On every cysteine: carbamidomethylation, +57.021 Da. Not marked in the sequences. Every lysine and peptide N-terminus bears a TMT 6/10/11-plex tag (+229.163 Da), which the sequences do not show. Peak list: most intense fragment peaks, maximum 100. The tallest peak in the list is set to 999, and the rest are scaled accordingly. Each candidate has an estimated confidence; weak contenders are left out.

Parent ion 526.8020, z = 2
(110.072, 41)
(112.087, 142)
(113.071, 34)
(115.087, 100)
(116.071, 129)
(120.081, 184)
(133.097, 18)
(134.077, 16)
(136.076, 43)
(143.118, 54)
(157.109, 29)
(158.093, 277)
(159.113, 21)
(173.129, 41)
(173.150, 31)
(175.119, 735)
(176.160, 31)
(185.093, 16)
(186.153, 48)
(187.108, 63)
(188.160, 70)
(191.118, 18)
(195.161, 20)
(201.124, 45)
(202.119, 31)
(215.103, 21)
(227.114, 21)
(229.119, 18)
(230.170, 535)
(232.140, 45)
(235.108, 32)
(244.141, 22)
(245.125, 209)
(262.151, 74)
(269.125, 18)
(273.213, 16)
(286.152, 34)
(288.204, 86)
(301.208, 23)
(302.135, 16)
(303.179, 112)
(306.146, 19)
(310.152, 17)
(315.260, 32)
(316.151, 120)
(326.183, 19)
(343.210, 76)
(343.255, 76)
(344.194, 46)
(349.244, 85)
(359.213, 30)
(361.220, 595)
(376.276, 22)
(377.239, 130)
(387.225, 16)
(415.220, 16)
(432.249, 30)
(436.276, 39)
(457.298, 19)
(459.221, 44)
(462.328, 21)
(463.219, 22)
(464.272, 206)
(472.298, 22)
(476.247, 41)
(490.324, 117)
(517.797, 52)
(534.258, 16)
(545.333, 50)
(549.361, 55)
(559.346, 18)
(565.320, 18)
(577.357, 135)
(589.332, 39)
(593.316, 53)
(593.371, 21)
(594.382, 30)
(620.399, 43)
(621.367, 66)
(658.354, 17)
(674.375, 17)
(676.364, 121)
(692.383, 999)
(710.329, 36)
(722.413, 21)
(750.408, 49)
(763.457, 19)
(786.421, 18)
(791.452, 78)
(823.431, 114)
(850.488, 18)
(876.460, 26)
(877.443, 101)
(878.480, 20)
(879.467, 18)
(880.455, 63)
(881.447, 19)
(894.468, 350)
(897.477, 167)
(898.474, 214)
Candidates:
1) FSLDVSR | 99%
Calculated mass: 1051.5865 Da; Share of listed intensity explained: 64%; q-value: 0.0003; Protein match: Glutamate dehydrogenase, mitochondrial (Gdh, P54385); Location: 143-149; Precursor neutral mass: 1051.589 Da; Order taken from the database: none
Fragment assignments: 175.119 [y1], 262.151 [y2], 361.220 [y3], 476.247 [y4], 589.332 [y5], 676.364 [y6], 377.239 [b1], 464.272 [b2], 577.357 [b3], 692.383 [b4], 791.452 [b5], 878.480 [b6], 157.109 [y1-18], 158.093 [y1-17], 244.141 [y2-18], 245.125 [y2-17], 343.210 [y3-18], 344.194 [y3-17], 459.221 [y4-17], 658.354 [y6-18], 559.346 [b3-18], 674.375 [b4-18], 349.244 [a1], 436.276 [a2], 549.361 [a3], 763.457 [a5], 850.488 [a6], 517.797 [p-18(2+)], 159.113 [int VS-28], 173.129 [int SL-28], 187.108 [int VS], 201.124 [int SL], 215.103 [int DV], 229.119 [int LD], 302.135 [int DVS], 316.151 [int SLD], 415.220 [int SLDV], 112.087 [immonium R-17], 120.081 [immonium F], 230.170 [tag ion]

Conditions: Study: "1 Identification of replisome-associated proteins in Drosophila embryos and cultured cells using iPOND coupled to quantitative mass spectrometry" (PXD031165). Sampled organism(s): Drosophila melanogaster. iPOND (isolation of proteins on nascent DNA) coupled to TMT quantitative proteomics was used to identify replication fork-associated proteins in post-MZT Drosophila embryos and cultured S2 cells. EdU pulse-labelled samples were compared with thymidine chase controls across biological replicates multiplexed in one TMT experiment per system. Recorded for this sample: extract: iPOND streptavidin pull-down of EdU-labelled nascent chromatin; multiplexed conditions: EdU pulse and thymidine chase replicates. The proteins were cleaved with trypsin. Ion dissociation was performed by HCD.